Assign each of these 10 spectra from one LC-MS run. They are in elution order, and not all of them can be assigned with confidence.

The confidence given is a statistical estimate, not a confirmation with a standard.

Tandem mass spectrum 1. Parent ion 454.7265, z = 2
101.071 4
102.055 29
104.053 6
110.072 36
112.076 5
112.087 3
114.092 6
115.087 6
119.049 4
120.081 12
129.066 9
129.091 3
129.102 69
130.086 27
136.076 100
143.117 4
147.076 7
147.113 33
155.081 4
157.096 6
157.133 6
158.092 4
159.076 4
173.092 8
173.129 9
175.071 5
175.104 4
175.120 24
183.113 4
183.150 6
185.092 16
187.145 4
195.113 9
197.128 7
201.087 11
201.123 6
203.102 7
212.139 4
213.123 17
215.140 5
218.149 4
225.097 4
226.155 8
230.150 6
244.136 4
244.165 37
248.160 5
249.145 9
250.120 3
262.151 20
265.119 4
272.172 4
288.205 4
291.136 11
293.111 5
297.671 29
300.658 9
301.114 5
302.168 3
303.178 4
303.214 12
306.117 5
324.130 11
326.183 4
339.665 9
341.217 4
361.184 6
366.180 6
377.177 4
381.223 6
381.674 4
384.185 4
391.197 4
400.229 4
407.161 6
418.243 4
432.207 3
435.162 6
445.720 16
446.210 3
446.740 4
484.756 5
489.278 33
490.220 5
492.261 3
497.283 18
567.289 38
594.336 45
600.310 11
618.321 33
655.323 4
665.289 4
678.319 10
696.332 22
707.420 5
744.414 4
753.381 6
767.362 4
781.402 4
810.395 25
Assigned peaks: y1 +K = 147.113, y2 +P = 244.165, y3 +H = 381.223, y5 +GE = 567.289, y6 +E = 696.332, y7 +A = 767.362, y7²⁺ = 384.185, b2 +(+27.99)-IA = 213.123, b6 = 665.289, b7²⁺ +P = 381.674, y1-H2O = 129.102, y1-NH3 = 130.086, y2-H2O = 226.155, y4-H2O = 492.261, y6-H2O = 678.319, y6-H2O²⁺ = 339.665, b2-H2O = 195.113, a1 = 114.092, precursor-H2O²⁺ = 445.720, precursor-NH3²⁺ = 446.210, int. GEH-H2O = 306.117, int. GEH = 324.130, E immonium = 102.055, H immonium = 110.072
First choice: (+27.99)-IAEGEHPK [85%]
Mods: formylation on the N-terminus
Matched intensity: 37%
Cleavages seen: 6 of 7
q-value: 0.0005
From protein: Dolichyl-diphosphooligosaccharide--protein glycosyltransferase subunit STT3B (Stt3b, Q3TDQ1)

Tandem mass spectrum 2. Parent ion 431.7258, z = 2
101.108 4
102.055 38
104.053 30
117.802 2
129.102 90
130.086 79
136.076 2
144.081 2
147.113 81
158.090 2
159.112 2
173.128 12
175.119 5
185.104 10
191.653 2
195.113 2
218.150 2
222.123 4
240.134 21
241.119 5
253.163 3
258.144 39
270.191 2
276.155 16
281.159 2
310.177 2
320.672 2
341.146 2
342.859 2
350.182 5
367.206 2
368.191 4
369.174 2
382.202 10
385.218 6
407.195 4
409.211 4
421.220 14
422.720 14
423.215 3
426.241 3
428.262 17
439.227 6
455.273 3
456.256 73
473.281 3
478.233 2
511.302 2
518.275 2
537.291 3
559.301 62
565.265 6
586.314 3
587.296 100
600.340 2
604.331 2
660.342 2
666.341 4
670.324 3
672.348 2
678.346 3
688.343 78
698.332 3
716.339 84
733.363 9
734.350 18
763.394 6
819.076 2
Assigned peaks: y1 +K = 147.113, y2 +E = 276.155, y3 +M = 407.195, y4 +A = 478.233, y5 +S = 565.265, y6 +L = 678.346, b1 +(+27.99)-R = 185.104, b3 +LS = 385.218, b4 +A = 456.256, b5 +M = 587.296, b6 +E = 716.339, y1-H2O = 129.102, y1-NH3 = 130.086, y2-H2O = 258.144, y6-H2O = 660.342, b2-NH3 = 281.159, b3-H2O = 367.206, b3-NH3 = 368.191, b4-NH3 = 439.227, b6-H2O = 698.332, a2 = 270.191, a4 = 428.262, a5 = 559.301, a6 = 688.343, precursor-H2O²⁺ = 422.720, precursor-NH3²⁺ = 423.215, K immonium = 101.108, E immonium = 102.055, M immonium = 104.053
First choice: (+27.99)-RLSAMEK [90%]
Mods: formylation on the N-terminus
Matched intensity: 83%
Cleavages seen: 6 of 6
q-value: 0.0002
From protein: Myelin protein P0 (Mpz, P27573)

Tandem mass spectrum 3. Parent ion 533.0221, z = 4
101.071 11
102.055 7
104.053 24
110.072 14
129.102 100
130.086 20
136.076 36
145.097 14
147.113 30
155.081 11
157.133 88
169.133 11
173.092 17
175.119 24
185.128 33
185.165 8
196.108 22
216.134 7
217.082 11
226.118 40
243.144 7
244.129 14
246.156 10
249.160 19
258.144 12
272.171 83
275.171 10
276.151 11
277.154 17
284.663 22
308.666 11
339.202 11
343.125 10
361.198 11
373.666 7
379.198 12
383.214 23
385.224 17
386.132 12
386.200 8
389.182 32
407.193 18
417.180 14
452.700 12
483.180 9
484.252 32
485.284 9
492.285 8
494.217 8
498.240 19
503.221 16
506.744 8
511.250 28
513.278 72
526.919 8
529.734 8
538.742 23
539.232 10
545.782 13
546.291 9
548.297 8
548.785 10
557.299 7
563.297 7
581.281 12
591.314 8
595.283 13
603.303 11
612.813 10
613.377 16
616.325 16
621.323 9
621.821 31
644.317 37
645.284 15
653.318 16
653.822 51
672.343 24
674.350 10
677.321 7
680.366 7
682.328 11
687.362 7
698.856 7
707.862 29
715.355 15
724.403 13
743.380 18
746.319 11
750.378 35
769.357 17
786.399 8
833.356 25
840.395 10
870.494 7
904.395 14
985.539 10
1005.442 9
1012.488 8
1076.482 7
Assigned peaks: y1 +K = 147.113, y2 +Q = 275.171, y8 = 985.539, y9²⁺ +Q = 557.299, y10²⁺ +E = 621.821, y11²⁺ +T = 672.343, y12²⁺ +A = 707.862, y13²⁺ +A = 743.380, b4 = 513.278, b5 +M = 644.317, b6 +A = 715.355, b7 +A = 786.399, y1-H2O = 129.102, y1-NH3 = 130.086, y2-NH3 = 258.144, y3-NH3 = 386.200, y6-H2O = 724.403, y9-H2O²⁺ = 548.297, y9-NH3²⁺ = 548.785, y10-H2O²⁺ = 612.813, y12-H2O²⁺ = 698.856, a4 = 485.284, a5 = 616.325, a6 = 687.362, int. AAT-H2O = 226.118, int. AAT = 244.129, int. PLQ = 339.202, Q immonium = 101.071, E immonium = 102.055, M immonium = 104.053
First choice: IRDQMAATEQDKT(+27.99)PLQQK [90%]
Mods: formylation on T13
Matched intensity: 34%
Cleavages seen: 9 of 17
From protein: Sarcoplasmic/endoplasmic reticulum calcium ATPase 1 (Atp2a1, Q8R429)

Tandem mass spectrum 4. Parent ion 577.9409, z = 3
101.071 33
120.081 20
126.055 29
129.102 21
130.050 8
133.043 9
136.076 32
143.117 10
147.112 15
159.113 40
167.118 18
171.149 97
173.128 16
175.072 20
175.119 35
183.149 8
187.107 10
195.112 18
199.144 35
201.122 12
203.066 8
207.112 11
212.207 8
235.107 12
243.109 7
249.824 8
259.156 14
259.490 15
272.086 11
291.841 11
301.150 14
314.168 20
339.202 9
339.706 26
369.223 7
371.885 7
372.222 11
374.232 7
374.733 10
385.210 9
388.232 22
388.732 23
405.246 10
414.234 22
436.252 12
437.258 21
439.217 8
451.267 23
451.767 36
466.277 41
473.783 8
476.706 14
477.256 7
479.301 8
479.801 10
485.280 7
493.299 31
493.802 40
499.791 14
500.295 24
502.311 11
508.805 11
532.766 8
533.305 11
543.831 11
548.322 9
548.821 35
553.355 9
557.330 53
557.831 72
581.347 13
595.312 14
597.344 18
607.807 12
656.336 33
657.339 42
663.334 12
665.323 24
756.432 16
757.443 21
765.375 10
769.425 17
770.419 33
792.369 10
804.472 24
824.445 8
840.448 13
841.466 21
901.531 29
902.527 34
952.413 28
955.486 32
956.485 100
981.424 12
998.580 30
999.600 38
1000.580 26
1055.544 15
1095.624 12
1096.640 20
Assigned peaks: y1 +K = 147.112, y3 +YE = 439.217, y5 +GV = 595.312, y7 +TK = 824.445, y8²⁺ +E = 477.256, y10²⁺ +FN = 607.807, y11²⁺ +D = 665.323, y13²⁺ +SL = 765.375, b2 +DS = 203.066, y1-H2O = 129.102, b3-H2O = 272.086, a2 = 175.072, F immonium = 120.081, Y immonium = 136.076
First choice: DSSLDFNETKGVYEK [85%]
Mods: none
Matched intensity: 10%
Cleavages seen: 8 of 14
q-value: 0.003
From protein: Sarcoplasmic/endoplasmic reticulum calcium ATPase 1 (Atp2a1, Q8R429)
Specificity: one end was not made by the enzyme

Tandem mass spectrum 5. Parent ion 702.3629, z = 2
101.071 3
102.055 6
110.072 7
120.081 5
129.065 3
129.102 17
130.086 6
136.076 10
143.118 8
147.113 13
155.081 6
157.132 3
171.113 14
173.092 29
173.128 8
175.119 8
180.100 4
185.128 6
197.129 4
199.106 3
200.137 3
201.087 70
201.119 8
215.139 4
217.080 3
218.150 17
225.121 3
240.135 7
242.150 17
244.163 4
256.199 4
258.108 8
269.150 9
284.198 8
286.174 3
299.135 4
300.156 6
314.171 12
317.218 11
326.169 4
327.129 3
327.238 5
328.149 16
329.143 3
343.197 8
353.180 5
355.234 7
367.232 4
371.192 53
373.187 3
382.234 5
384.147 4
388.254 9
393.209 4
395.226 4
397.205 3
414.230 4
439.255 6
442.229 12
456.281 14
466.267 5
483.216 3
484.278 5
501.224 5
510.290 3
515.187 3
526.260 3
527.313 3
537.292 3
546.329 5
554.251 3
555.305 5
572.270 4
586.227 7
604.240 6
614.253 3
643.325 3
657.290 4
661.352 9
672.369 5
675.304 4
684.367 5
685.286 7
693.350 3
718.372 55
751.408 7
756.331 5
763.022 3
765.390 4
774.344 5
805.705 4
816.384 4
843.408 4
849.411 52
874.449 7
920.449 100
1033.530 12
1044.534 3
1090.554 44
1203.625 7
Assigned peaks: y1 +K = 147.113, y2 +A = 218.150, y3 +V = 317.218, y4 +A = 388.254, y6 +GT = 546.329, y7 +S(+27.99) = 661.352, y8 +G = 718.372, y9 +M = 849.411, y10 +A = 920.449, y11 +I = 1033.530, y12 +G = 1090.554, b2 +AE = 201.087, b3 +I = 314.171, b4 +G = 371.192, b5 +I = 484.278, y1-H2O = 129.102, y1-NH3 = 130.086, y2-H2O = 200.137, b4-H2O = 353.180, b5-H2O = 466.267, a2 = 173.092, a3 = 286.174, a4 = 343.197, a5 = 456.281, int. IG-CO = 143.118, int. IA-CO = 157.132, int. IG = 171.113, int. IA = 185.128, int. GIA = 242.150, int. IGI = 284.198, int. EIG = 300.156, int. IGIA = 355.234, E immonium = 102.055
First choice: AEIGIAMGS(+27.99)GTAVAK [85%]
Mods: formylation on S9
Matched intensity: 65%
Cleavages seen: 12 of 14
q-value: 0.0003

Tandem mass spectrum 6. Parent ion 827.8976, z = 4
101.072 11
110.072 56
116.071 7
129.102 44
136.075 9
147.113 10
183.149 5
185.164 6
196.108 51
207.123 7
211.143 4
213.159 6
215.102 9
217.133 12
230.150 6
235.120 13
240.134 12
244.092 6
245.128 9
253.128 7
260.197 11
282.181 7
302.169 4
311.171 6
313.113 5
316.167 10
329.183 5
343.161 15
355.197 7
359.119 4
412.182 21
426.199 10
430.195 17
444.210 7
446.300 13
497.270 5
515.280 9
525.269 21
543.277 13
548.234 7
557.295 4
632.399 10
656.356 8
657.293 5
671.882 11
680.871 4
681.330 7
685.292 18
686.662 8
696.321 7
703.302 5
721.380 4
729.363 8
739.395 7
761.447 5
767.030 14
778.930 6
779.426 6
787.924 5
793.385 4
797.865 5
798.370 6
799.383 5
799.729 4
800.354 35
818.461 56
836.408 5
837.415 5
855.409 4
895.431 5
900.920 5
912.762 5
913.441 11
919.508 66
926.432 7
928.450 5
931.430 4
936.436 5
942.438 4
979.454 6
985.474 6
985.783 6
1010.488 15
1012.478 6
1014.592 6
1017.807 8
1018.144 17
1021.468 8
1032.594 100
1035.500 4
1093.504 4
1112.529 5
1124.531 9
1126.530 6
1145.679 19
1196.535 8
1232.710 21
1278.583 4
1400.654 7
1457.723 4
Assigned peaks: y1 +P = 116.071, y2 +H = 253.128, y6 = 703.302, y7 +P = 800.354, y8 +L = 913.441, y9 +P = 1010.488, y10 +N = 1124.531, y13 +PHV = 1457.723, y13²⁺ = 729.363, y16²⁺ +FHN = 928.450, y18²⁺ +TL = 1035.500, y21³⁺ +GNH = 793.385, y24³⁺ +WGD = 912.762, y25³⁺ +A = 936.436, y26³⁺ +F = 985.474, y27³⁺ +P = 1017.807, b3 +TK(+27.99)P = 355.197, b8 = 931.430, b16²⁺ = 926.432, b20³⁺ = 767.030, b21³⁺ +P = 799.383, y2-H2O = 235.120, y6-H2O = 685.292, y8-H2O = 895.431, b2-H2O = 240.134, a2 = 230.150, int. VNP = 311.171, int. PFA = 316.167, int. PTGYE = 548.234, H immonium = 110.072, Y immonium = 136.075, y27³⁺ M+1 = 1018.144
First choice: TK(+27.99)PFAWGDGNHTLFHNPHVNPLPTGYEHP [40%]; alternatively (+27.99)-TKPFAWGDGNHTLFHNPHVNPLPTGYEHP [25%]; alternatively T(+27.99)KPFAWGDGNHTLFHNPHVNPLPTGYEHP [20%]
These differ only in where the modification sits.

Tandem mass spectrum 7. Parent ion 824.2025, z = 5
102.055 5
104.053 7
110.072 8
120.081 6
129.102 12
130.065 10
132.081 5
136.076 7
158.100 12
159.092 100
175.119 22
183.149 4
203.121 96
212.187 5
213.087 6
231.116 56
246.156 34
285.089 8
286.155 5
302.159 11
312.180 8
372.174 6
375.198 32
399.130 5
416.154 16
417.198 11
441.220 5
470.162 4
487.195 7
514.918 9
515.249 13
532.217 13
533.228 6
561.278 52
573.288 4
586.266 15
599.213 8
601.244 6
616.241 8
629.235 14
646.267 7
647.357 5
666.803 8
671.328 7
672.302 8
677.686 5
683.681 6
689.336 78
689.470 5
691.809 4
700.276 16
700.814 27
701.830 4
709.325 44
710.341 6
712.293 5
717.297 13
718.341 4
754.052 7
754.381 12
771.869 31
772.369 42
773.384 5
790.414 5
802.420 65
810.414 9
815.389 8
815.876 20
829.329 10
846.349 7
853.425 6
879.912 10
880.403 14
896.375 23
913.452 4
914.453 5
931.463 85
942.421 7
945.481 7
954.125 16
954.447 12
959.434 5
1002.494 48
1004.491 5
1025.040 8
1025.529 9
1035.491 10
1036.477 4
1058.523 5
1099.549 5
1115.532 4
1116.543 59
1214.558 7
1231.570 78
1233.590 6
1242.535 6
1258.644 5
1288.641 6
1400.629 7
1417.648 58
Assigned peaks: y1 +R = 175.119, y2 +H = 312.180, y3 +E = 441.220, y7 = 896.375, y11²⁺ = 666.803, y13²⁺ +PI = 771.869, y13³⁺ = 514.918, y15²⁺ +SE = 879.912, y18²⁺ +PDV = 1035.491, b5 = 586.266, b9 = 1058.523, b10²⁺ +S = 573.288, b11 +L = 1258.644, b16²⁺ = 945.481, b20³⁺ = 754.052, E immonium = 102.055, H immonium = 110.072, F immonium = 120.081, Y immonium = 136.076, y13³⁺ M+1 = 515.249, b20³⁺ M+1 = 754.381, y13²⁺ M+1 = 772.369
First choice: C(+39.99)KEGKPVYISLPHFLHASPDVSEPIEGLHPNEDEHR [35%]

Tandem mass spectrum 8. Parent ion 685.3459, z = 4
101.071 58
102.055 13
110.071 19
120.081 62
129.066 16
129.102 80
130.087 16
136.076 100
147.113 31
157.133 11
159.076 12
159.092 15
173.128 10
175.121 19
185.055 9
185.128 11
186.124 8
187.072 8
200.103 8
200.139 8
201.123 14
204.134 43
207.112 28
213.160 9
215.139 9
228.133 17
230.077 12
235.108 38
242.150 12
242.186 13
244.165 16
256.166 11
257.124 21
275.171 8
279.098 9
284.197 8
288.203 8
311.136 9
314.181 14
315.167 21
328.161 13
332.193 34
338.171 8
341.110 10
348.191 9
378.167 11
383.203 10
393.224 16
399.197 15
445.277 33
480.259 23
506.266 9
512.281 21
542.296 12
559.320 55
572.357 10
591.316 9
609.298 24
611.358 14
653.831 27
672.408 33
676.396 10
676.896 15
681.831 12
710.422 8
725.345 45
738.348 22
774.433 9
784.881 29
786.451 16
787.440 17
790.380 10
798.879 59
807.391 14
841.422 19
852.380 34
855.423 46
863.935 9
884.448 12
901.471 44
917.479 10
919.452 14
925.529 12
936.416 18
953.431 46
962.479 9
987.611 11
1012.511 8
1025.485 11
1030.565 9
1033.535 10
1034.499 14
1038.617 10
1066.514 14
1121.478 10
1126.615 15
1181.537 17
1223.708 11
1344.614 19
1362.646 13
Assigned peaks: y1 +K = 147.113, y2 +G = 204.134, y3 +Q = 332.193, y4 +L = 445.277, y5 +N = 559.320, y6 +L = 672.408, y8 +NN(+0.98) = 901.471, b2 +YA = 235.108, b3 +L = 348.191, b5 +KD = 591.316, b7 +TD = 807.391, b12²⁺ = 725.345, b13²⁺ +F = 798.879, b14²⁺ +L = 855.423, b15²⁺ +Q = 919.452, y1-H2O = 129.102, y1-NH3 = 130.087, y2-H2O = 186.124, y3-H2O = 314.181, y3-NH3 = 315.167, y5-NH3 = 542.296, y8-NH3 = 884.448, y9-NH3 = 1012.511, b6-NH3²⁺ = 338.171, a2 = 207.112, int. AL-CO = 157.133, int. AL = 185.128, int. LN-CO = 200.139, int. LN = 228.133, int. NN(+0.98) = 230.077, int. LQ = 242.150, int. LK = 242.186, Q immonium = 101.071, E immonium = 102.055, F immonium = 120.081, Y immonium = 136.076
First choice: YALKDTDEEVREFLQNN(+0.98)LNLQGK [55%]; alternatively YALKDTDEEVREFLQN(+0.98)NLNLQGK [45%]
These differ only in where the modification sits.
From protein: Ryanodine receptor 1 (Ryr1, E9PZQ0)

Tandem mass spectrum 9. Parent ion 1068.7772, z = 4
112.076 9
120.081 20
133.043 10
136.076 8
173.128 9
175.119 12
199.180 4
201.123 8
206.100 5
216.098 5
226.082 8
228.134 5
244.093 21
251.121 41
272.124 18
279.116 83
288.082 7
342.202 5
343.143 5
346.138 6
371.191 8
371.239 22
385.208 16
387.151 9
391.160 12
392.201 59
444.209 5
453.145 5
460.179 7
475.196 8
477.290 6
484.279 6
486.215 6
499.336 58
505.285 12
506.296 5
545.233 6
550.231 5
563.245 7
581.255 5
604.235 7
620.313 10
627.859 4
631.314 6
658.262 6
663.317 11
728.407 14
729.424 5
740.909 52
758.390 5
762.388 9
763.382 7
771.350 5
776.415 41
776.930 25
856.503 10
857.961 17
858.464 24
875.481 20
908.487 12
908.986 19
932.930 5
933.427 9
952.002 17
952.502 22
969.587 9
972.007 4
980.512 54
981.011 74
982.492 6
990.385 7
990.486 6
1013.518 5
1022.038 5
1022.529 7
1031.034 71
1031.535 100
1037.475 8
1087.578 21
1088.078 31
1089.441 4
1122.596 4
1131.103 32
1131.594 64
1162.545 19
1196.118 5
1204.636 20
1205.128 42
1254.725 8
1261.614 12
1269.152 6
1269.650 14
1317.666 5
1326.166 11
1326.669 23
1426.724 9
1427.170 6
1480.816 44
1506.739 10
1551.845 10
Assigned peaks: y1 +R = 175.119, y3 +PV = 371.239, y4 +K = 499.336, y6 +ND = 728.407, y7 +K = 856.503, y8 +L = 969.587, y11 +GEV = 1254.725, y11²⁺ = 627.859, y13 +PE = 1480.816, y13²⁺ = 740.909, y14 +A = 1551.845, y15²⁺ +Y = 857.961, y16²⁺ +T = 908.487, y17²⁺ +S = 952.002, y18²⁺ +G = 980.512, y19²⁺ +T = 1031.034, y20²⁺ +I = 1087.578, y21²⁺ +S = 1131.103, y22²⁺ +F = 1204.636, y23²⁺ +E = 1269.152, y24²⁺ +N = 1326.166, b2 +MF = 279.116, b3 +I = 392.201, b4 +I = 505.285, b5 +D = 620.313, b7 +K(+27.99)V = 875.481, b10 +DGD = 1162.545, b11 +V = 1261.614, b11²⁺ = 631.314, b16²⁺ = 932.930, y18-NH3²⁺ = 972.007, y19-H2O²⁺ = 1022.038, y19-NH3²⁺ = 1022.529, y22-NH3²⁺ = 1196.118, y24-NH3²⁺ = 1317.666, b6-H2O = 758.390, a2 = 251.121, a4 = 477.290, int. SL-CO = 173.128, int. SL = 201.123, int. NE-CO = 216.098, int. NE-H2O = 226.082, int. LN = 228.134, int. NE = 244.093, int. DK(+27.99) = 272.124, int. DGD = 288.082, int. IID = 342.202, int. DK(+27.99)V = 371.191, int. IDK(+27.99) = 385.208, int. VDGD = 387.151, int. NEF = 391.160, int. SLNE = 444.209, int. C(+57.02)SLN = 475.196, int. IDK(+27.99)V = 484.279, F immonium = 120.081, C(cam) immonium = 133.043, Y immonium = 136.076, y15²⁺ M+1 = 858.464, y16²⁺ M+1 = 908.986, b16²⁺ M+1 = 933.427, y17²⁺ M+1 = 952.502, y18²⁺ M+1 = 981.011, y19²⁺ M+1 = 1031.535, y20²⁺ M+1 = 1088.078, y22²⁺ M+1 = 1205.128, y23²⁺ M+1 = 1269.650, y24²⁺ M+1 = 1326.669
First choice: MFIIDK(+27.99)VDGDVC(+57.02)SLNEFSITGSTYAPEGEVLKNDKPVR [85%]
Mods: formylation on K6 and carbamidomethylation on C12
Matched intensity: 81%
Cleavages seen: 26 of 37
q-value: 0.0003
From protein: Sarcoplasmic/endoplasmic reticulum calcium ATPase 1 (Atp2a1, Q8R429)

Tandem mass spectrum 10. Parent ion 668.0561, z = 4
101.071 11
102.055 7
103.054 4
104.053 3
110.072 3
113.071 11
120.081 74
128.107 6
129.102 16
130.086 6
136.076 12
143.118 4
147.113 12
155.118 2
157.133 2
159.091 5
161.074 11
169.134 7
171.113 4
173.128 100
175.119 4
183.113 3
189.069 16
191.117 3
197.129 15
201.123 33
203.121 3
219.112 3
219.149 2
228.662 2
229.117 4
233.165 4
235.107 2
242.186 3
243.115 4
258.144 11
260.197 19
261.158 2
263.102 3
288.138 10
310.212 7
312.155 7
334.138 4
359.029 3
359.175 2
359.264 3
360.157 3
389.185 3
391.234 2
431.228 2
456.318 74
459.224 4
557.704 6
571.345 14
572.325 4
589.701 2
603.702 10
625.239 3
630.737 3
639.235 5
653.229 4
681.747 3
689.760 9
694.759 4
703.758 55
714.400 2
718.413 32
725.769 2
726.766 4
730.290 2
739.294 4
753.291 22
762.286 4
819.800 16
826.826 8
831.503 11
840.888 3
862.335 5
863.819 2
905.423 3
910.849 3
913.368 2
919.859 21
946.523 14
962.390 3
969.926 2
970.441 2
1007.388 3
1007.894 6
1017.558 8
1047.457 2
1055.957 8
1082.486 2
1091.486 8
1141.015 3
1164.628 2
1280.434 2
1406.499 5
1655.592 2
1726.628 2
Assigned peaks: y1 +K = 147.113, y2 +I = 260.197, y3 +V = 359.264, y4 +P = 456.318, y4²⁺ = 228.662, y5 +D = 571.345, y6 +F = 718.413, y7 +L = 831.503, y8 +D = 946.523, y9 +A = 1017.558, y10 +F = 1164.628, y14²⁺ = 840.888, y15²⁺ +E = 905.423, y16²⁺ +E = 969.926, y18²⁺ +GD = 1055.957, y19²⁺ +A = 1091.486, y20²⁺ +V = 1141.015, b2 +TV = 201.123, b3 +G = 258.144, b4 +M = 389.185, b13 = 1406.499, y1-H2O = 129.102, y1-NH3 = 130.086, y2-H2O = 242.186, y18-NH3²⁺ = 1047.457, y19-H2O²⁺ = 1082.486, b2-H2O = 183.113, a2 = 173.128, int. VA-CO = 143.118, int. GM-CO = 161.074, int. PV-CO = 169.134, int. VA = 171.113, int. GM = 189.069, int. FA-CO = 191.117, int. PV = 197.129, int. FA = 219.112, int. DL = 229.117, int. LF-CO = 233.165, int. FD-CO = 235.107, int. LF = 261.158, int. FD = 263.102, int. VGM = 288.138, int. PVI = 310.212, int. DPV = 312.155, int. FAD = 334.138, int. GMVA = 359.175, int. FDP = 360.157, int. FDPV = 459.224, E immonium = 102.055, M immonium = 104.053, F immonium = 120.081, Y immonium = 136.076
First choice: TVGMVAGDEESYEVFADLFDPVIK and a calcium ion in place of two protons (+37.947 Da), position not fixed by the fragments [90%]
From protein: Creatine kinase S-type, mitochondrial (Ckmt2, Q6P8J7)

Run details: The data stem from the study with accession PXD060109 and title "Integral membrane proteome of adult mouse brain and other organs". The sample is from Mus musculus. Conditions of this sample: genotype: wild type; material: skeletal muscle; extract: integral membrane fraction (carbonate-extracted); time: adult. The protein sample was treated with trypsin for digestion.